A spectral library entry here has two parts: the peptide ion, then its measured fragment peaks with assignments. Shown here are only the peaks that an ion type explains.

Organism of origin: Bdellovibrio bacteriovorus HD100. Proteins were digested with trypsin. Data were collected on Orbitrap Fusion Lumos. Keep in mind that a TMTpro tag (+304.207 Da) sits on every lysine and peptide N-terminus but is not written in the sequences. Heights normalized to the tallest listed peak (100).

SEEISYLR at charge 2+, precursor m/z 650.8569
mz 271.176 abund 43 <y2-NH3+>
mz 288.202 abund 11 <y2+>
mz 305.213 abund 33 <intact tag>
mz 392.243 abund 21 <b1+>
mz 521.284 abund 34 <b2+>
mz 538.296 abund 23 <y4+>
mz 641.851 abund 53 <p-H2O++>
mz 745.408 abund 22 <b4-H2O+>
mz 763.416 abund 52 <b4+>
mz 780.424 abund 82 <y6+>
mz 832.438 abund 74 <b5-H2O+>
mz 850.445 abund 100 <b5+>
mz 909.465 abund 35 <y7+>
mz 985.513 abund 14 <a6+>
mz 995.500 abund 36 <b6-H2O+>
mz 996.499 abund 41 <b6-H2O+ isotope>
mz 1013.509 abund 41 <b6+>
Match probability: 0.98

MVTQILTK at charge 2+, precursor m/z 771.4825
mz 230.113 abund 4 <int TQ>
mz 305.214 abund 28 <intact tag>
mz 311.170 abund 4 <int VTQ-H2O>
mz 329.181 abund 6 <int VTQ>
mz 343.197 abund 5 <int TQI>
mz 408.259 abund 23 <a1+>
mz 436.254 abund 99 <b1+>
mz 442.265 abund 4 <int VTQI>
mz 451.319 abund 66 <y1+>
mz 456.279 abund 2 <int TQIL>
mz 507.328 abund 13 <a2+>
mz 535.322 abund 70 <b2+>
mz 552.367 abund 79 <y2+>
mz 618.360 abund 6 <b3-H2O+>
mz 636.370 abund 43 <b3+>
mz 665.451 abund 83 <y3+>
mz 736.434 abund 18 <a4+>
mz 746.418 abund 17 <b4-H2O+>
mz 762.477 abund 12 <p-H2O++>
mz 762.968 abund 14 <p-NH3++>
mz 764.427 abund 100 <b4+>
mz 778.535 abund 37 <y4+>
mz 849.516 abund 17 <a5+>
mz 877.511 abund 91 <b5+>
mz 888.585 abund 4 <y5-H2O+>
mz 889.567 abund 6 <y5-NH3+>
mz 906.591 abund 19 <y5+>
mz 962.599 abund 5 <a6+>
mz 989.622 abund 4 <y6-H2O+>
mz 990.596 abund 65 <b6+>
mz 1007.639 abund 39 <y6+>
mz 1073.632 abund 7 <b7-H2O+>
mz 1088.692 abund 2 <y7-H2O+>
mz 1091.643 abund 30 <b7+>
mz 1106.707 abund 30 <y7+>
Match probability: 0.99

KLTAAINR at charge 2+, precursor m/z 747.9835
mz 175.119 abund 28 <y1+>
mz 289.162 abund 9 <y2+>
mz 305.214 abund 7 <intact tag>
mz 473.282 abund 11 <y4+>
mz 511.847 abund 12 <b4++>
mz 544.321 abund 11 <y5+>
mz 547.365 abund 28 <b5++>
mz 603.906 abund 20 <b6++>
mz 645.368 abund 9 <y6+>
mz 660.925 abund 15 <b7++>
mz 737.514 abund 19 <b1+>
mz 738.978 abund 13 <p-H2O++>
mz 739.469 abund 100 <p-NH3++>
mz 758.451 abund 21 <y7+>
mz 951.656 abund 6 <b3+>
mz 1022.689 abund 6 <b4+>
mz 1093.722 abund 11 <b5+>
mz 1206.803 abund 9 <b6+>
Match probability: 0.99

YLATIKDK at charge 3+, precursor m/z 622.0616
mz 305.214 abund 100 <intact tag>
mz 440.282 abund 13 <a1+>
mz 451.320 abund 67 <y1+>
mz 468.278 abund 55 <b1+>
mz 499.829 abund 8 <y3++>
mz 556.371 abund 7 <y4++>
mz 566.346 abund 23 <y2+>
mz 581.361 abund 34 <b2+>
mz 642.413 abund 11 <y6++>
mz 642.911 abund 13 <y6++ isotope>
mz 652.398 abund 25 <b3+>
mz 698.955 abund 14 <y7++>
mz 699.454 abund 14 <y7++ isotope>
mz 707.430 abund 11 <b7++>
mz 707.936 abund 18 <b7++ isotope>
mz 735.438 abund 5 <b4-H2O+>
mz 753.445 abund 15 <b4+>
mz 998.649 abund 13 <y3+>
mz 1283.821 abund 9 <y6+>
Match probability: 0.99

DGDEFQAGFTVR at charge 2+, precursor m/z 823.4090
mz 305.212 abund 11 <intact tag>
mz 358.205 abund 7 <y3-NH3+>
mz 375.234 abund 9 <y3+>
mz 420.238 abund 28 <b1+>
mz 522.299 abund 8 <y4+>
mz 579.317 abund 10 <y5+>
mz 592.287 abund 31 <b3+>
mz 650.356 abund 18 <y6+>
mz 721.332 abund 16 <b4+>
mz 868.394 abund 18 <b5+>
mz 925.478 abund 30 <y8+>
mz 996.450 abund 19 <b6+>
mz 1054.527 abund 80 <y9+>
mz 1067.485 abund 10 <b7+>
mz 1124.508 abund 16 <b8+>
mz 1226.576 abund 100 <y11+>
Match probability: 0.99